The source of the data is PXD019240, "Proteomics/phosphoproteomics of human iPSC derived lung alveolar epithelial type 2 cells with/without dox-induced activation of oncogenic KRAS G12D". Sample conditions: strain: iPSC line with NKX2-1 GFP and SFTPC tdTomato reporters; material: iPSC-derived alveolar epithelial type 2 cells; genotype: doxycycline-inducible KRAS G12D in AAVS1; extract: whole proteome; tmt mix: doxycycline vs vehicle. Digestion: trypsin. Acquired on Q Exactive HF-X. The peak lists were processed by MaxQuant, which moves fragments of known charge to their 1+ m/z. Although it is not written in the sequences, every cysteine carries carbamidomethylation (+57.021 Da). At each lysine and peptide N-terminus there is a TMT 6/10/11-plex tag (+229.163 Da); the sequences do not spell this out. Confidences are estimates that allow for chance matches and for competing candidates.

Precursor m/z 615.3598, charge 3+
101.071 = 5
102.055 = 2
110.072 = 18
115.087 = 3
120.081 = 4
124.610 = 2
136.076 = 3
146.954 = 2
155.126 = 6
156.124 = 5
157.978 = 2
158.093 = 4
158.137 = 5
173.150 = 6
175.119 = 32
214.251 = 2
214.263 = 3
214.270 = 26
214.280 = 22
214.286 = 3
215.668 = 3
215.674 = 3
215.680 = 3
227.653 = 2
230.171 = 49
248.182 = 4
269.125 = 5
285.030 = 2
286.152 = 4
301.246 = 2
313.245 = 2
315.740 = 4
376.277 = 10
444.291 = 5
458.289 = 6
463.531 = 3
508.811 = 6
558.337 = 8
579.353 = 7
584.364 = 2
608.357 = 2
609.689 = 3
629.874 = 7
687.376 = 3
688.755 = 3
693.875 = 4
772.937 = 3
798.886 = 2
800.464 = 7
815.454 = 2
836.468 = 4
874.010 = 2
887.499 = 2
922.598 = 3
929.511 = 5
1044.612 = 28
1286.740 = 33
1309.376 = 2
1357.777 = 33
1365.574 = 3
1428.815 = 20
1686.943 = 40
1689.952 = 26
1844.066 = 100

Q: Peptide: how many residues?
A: 12 residues.

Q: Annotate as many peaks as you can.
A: 175.119: y1 +R, 558.337: y5, 687.376: y6 +E, 800.464: y7 +L, 929.511: y8 +E, 458.289: b4(2+), 1044.612: b5 +E, 579.353: b6(2+) +L, 1286.740: b7 +E, 1357.777: b8 +A, 1428.815: b9 +A, 158.093: y1-NH3, 286.152: y2-NH3, 609.689: precursor-NH3(3+), 1844.066: precursor, 101.071: Imm-Q, 102.055: Imm-E, 230.171: tag ion

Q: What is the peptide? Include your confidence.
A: AKQEELEAALQR (99%)

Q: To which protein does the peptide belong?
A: Keratin, type II cytoskeletal 7 (KRT7, P08729), residues 352 to 363.

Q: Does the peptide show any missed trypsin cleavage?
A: 1 skipped, after K2.